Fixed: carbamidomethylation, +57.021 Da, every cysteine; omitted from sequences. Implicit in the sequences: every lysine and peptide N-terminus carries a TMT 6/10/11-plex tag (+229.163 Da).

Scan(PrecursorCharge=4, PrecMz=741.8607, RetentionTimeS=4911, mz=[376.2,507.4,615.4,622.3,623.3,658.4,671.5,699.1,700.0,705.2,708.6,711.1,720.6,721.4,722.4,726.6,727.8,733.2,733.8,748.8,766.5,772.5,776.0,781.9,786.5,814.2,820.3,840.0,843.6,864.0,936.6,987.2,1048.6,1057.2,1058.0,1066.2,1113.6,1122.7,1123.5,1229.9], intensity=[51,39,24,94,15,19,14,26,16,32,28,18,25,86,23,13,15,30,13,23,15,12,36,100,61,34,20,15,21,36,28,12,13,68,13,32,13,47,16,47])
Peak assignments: 376.2 [y1+]; 507.4 [y2+]; 622.3 [y3+]; 721.4 [y4+]; 615.4 [b8++]; 708.6 [b9++]; 786.5 [b11++]; 843.6 [b12++]; 936.6 [b14++]; 987.2 [b15++]; 1066.2 [b17++]; 1122.7 [b18++]; 1229.9 [b20++]; 766.5 [y13-H2O++]; 1057.2 [b17-H2O++]; 1113.6 [b18-H2O++]; 623.3 [y3+ isotope]; 722.4 [y4+ isotope]
Suggested sequence: HTQENCETWGVNGETGTLVDMK [secure, 99%]
Mods: only the fixed ones; Molecular formula: C119[13C]8H200N32[15N]2O43S2; Explained intensity: 57%; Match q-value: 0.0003; Neutral mass: 2963.414 Da

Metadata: The biological source of the sample is Homo sapiens. The sample: fraction: 18. Peptides were produced with trypsin as the protease. Recorded with CID fragmentation (instrument: Orbitrap Fusion Lumos). MS2 resolution: low (0.5 m/z tolerance).